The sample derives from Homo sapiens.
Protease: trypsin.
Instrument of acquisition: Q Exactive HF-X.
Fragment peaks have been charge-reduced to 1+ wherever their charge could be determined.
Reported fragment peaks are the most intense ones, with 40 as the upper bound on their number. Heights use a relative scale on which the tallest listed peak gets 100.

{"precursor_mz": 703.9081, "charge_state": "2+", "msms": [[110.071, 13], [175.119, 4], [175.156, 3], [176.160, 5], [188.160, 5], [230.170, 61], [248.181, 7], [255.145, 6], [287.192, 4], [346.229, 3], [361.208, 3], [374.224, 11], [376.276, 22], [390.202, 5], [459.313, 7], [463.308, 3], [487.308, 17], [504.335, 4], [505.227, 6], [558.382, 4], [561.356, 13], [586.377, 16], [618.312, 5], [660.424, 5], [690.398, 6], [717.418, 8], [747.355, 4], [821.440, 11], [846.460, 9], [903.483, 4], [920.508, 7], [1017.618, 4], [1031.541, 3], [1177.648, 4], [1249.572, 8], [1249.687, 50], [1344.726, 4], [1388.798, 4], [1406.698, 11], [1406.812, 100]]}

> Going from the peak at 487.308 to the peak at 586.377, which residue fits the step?
The separation is 99.069, consistent with valine (V) at residue mass 99.068.

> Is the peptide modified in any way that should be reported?
Yes, as follows: a TMT 6/10/11-plex tag on the N-terminus and a TMT 6/10/11-plex tag on K9.

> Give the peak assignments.
y1 +K[+229.1629] at 376.276, y2 +Q at 504.335, y3 +G at 561.356, y4 +E at 690.398, y5 +M at 821.440, y6 +V at 920.508, b1 +[+229.1629]-G at 287.192, b2 +S at 374.224, b3 +L at 487.308, b4 +V at 586.377, b5 +M at 717.418, b6 +E at 846.460, b7 +G at 903.483, b8 +Q at 1031.541, a2 at 346.229, a3 at 459.313, a4 at 558.382, prec at 1406.812, intact tag at 230.170

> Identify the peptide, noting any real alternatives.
{"[+229.1629]-GSLVMEGQK[+229.1629]": "confident, 99%"}

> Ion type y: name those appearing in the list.
y1, y2, y3, y4, y5 and y6.

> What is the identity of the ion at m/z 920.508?
What appears at m/z 920.508 is y6, namely the last 6 residues (VMEGQK), charge 1+.

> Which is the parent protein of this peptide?
Alpha-2-macroglobulin-like protein 1 (A2ML1, A8K2U0), residues 497 to 505.